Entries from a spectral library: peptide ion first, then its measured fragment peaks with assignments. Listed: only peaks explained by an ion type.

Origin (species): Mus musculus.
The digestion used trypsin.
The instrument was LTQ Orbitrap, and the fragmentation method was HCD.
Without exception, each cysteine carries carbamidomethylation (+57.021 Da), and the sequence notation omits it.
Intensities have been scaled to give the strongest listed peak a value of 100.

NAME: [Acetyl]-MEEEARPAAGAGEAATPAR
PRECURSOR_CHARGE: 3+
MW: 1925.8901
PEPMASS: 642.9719
|Peak|ProductMz|INTENSITY %|annotation|
|:---|:---|:---|:---|
|1|129.065|8|int(AG)|
|2|141.101|11|int(PA-CO)|
|3|146.063|38|a(1)|
|4|159.076|9|int(GE-CO)|
|5|169.096|15|int(PA)|
|6|174.058|38|b(1)|
|7|175.119|64|y(1)|
|8|187.071|30|int(GE)|
|9|201.087|8|int(EA)|
|10|228.145|10|y(2)-H2O|
|11|231.097|15|int(EE-CO)|
|12|241.082|23|int(EE-H2O)|
|13|258.108|18|int(AGE)|
|14|259.093|31|int(EE)|
|15|297.154|7|int(PAAG)|
|16|303.103|23|b(2)|
|17|326.182|44|y(3)-NH3|
|18|343.208|60|y(3)|
|19|432.139|9|b(3)|
|20|444.256|46|y(4)|
|21|497.283|15|y(5)-H2O|
|22|515.293|78|y(5)|
|23|561.186|8|b(4)|
|24|568.316|19|y(6)-H2O|
|25|570.289|8|y(13) 2+|
|26|586.331|100|y(6)|
|27|648.344|11|y(14) 2+|
|28|683.865|39|y(15) 2+|
|29|697.356|10|y(7)-H2O|
|30|715.370|24|y(7)|
|31|739.379|13|y(16)-H2O 2+|
|32|748.388|29|y(16) 2+|
|33|754.388|9|y(8)-H2O|
|34|760.334|9|a(6)|
|35|772.394|43|y(8)|
|36|788.325|37|b(6)|
|37|803.906|12|y(17)-H2O 2+|
|38|812.905|39|y(17) 2+|
|39|868.420|19|y(18)-H2O 2+|
|40|877.425|33|y(18) 2+|
|41|882.443|11|y(10)-H2O|
|42|900.448|19|y(10)|
|43|928.424|11|a(8)|
|44|954.469|7|y(11)-NH3|
|45|956.415|17|b(8)|
|46|971.490|11|y(11)|
|47|999.462|16|a(9)|
|48|1027.455|11|b(9)|
|49|1084.473|44|b(10)|
|50|1127.520|20|a(11)|
|51|1139.589|28|y(13)|
|52|1155.511|18|b(11)|
|53|1212.528|28|b(12)|
|54|1341.583|10|b(13)|
$$$$
Certainty: very high, 99%

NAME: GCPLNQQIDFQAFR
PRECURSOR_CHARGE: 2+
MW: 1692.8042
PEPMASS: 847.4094
|Peak|ProductMz|INTENSITY %|annotation|
|:---|:---|:---|:---|
|1|120.080|18|immonium F|
|2|158.091|11|y(1)-NH3|
|3|175.119|76|y(1)|
|4|183.150|63|int(PL-CO)|
|5|211.143|27|int(PL)|
|6|218.060|33|b(2)|
|7|228.134|7|int(LN)|
|8|243.107|10|int(NQ)|
|9|257.126|8|int(QQ)|
|10|305.160|10|y(2)-NH3|
|11|315.111|7|b(3)|
|12|322.186|9|y(2)|
|13|325.187|45|int(PLN)|
|14|371.170|16|int(NQQ)|
|15|393.223|22|y(3)|
|16|453.245|8|int(PLNQ)|
|17|521.284|19|y(4)|
|18|581.307|7|int(PLNQQ)|
|19|651.326|8|y(5)-NH3|
|20|668.352|100|y(5)|
|21|783.378|58|y(6)|
|22|879.448|7|y(7)-NH3|
|23|896.460|50|y(7)|
|24|1006.517|10|y(8)-H2O|
|25|1007.492|14|y(8)-NH3|
|26|1024.513|65|y(8)|
|27|1134.575|9|y(9)-H2O|
|28|1135.562|23|y(9)-NH3|
|29|1152.566|35|y(9)|
|30|1249.582|16|y(10)-NH3|
|31|1266.627|66|y(10)|
|32|1379.693|22|y(11)|
|33|1476.770|26|y(12)|
$$$$
Certainty: very high, 99%

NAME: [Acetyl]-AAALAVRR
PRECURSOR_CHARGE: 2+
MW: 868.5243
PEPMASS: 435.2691
|Peak|ProductMz|INTENSITY %|annotation|
|:---|:---|:---|:---|
|1|112.086|2|immonium R-NH3|
|2|114.054|2|b(1)|
|3|115.086|4|int(AA-CO)|
|4|143.082|7|int(AA)|
|5|157.096|2|a(2)|
|6|157.108|4|y(1)-H2O|
|7|157.133|9|int(AL-CO)|
|8|158.093|7|y(1)-NH3|
|9|167.080|2|b(2)-H2O|
|10|171.112|2|int(AV)|
|11|175.119|82|y(1)|
|12|185.092|100|b(2)|
|13|185.128|9|int(AL)|
|14|228.134|14|a(3)|
|15|251.166|7|y(4) 2+|
|16|256.130|59|b(3)|
|17|256.164|7|int(AAL)|
|18|299.192|4|y(5)-NH3 2+|
|19|307.709|13|y(5) 2+|
|20|314.194|4|y(2)-NH3|
|21|331.219|3|y(2)|
|22|341.217|2|a(4)|
|23|343.227|22|y(6) 2+|
|24|369.213|18|b(4)|
|25|378.746|22|y(7) 2+|
|26|413.262|14|y(3)-NH3|
|27|426.267|4|parent-H2O 2+|
|28|430.288|7|y(3)|
|29|484.299|55|y(4)-NH3|
|30|501.326|23|y(4)|
|31|597.383|43|y(5)-NH3|
|32|614.411|16|y(5)|
|33|667.430|5|a(7)|
|34|668.420|31|y(6)-NH3|
|35|685.449|10|y(6)|
|36|695.422|10|b(7)|
|37|739.457|14|y(7)-NH3|
|38|756.486|4|y(7)|
$$$$
Certainty: very high, 99%

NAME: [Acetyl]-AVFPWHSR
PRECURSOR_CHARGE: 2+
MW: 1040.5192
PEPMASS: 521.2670
|Peak|ProductMz|INTENSITY %|annotation|
|:---|:---|:---|:---|
|1|110.071|1|immonium H|
|2|120.081|32|immonium F|
|3|159.092|2|immonium W|
|4|175.119|6|y(1)|
|5|213.123|24|b(2)|
|6|225.098|1|int(HS)|
|7|245.126|1|y(2)-NH3|
|8|262.151|7|y(2)|
|9|284.139|5|y(4)-H2O 2+|
|10|284.635|2|y(4)-NH3 2+|
|11|293.148|2|y(4) 2+|
|12|324.145|2|int(WH)|
|13|332.670|1|y(5)-H2O 2+|
|14|341.675|25|y(5) 2+|
|15|360.193|2|b(3)|
|16|381.200|1|y(3)-H2O|
|17|382.183|7|y(3)-NH3|
|18|399.210|19|y(3)|
|19|415.209|5|y(6) 2+|
|20|421.198|5|int(PWH)|
|21|508.229|1|int(PWHS)|
|22|568.263|3|y(4)-NH3|
|23|585.289|24|y(4)|
|24|664.332|4|y(5)-H2O|
|25|665.317|7|y(5)-NH3|
|26|682.342|100|y(5)|
|27|811.404|2|y(6)-H2O|
|28|812.392|3|y(6)-NH3|
|29|829.412|21|y(6)|
|30|928.473|2|y(7)|
$$$$
Certainty: very high, 99%

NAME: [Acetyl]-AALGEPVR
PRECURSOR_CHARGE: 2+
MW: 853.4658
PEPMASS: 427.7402
|Peak|ProductMz|INTENSITY %|annotation|
|:---|:---|:---|:---|
|1|157.134|13|int(AL-CO)|
|2|158.093|2|y(1)-NH3|
|3|169.134|7|int(PV-CO)|
|4|171.113|3|int(LG)|
|5|175.119|20|y(1)|
|6|185.092|17|b(2)|
|7|185.129|4|int(AL)|
|8|187.071|2|int(GE)|
|9|197.129|7|int(PV)|
|10|242.150|2|int(ALG)|
|11|257.161|4|y(2)-NH3|
|12|270.182|3|a(3)|
|13|274.188|1|y(2)|
|14|284.124|3|int(GEP)|
|15|298.177|3|b(3)|
|16|353.230|2|y(3)-H2O|
|17|354.214|26|y(3)-NH3|
|18|371.241|43|y(3)|
|19|482.273|2|y(4)-H2O|
|20|500.284|7|y(4)|
|21|539.294|2|y(5)-H2O|
|22|540.281|2|y(5)-NH3|
|23|557.305|100|y(5)|
|24|670.389|18|y(6)|
|25|741.427|5|y(7)|
$$$$
Certainty: very high, 99%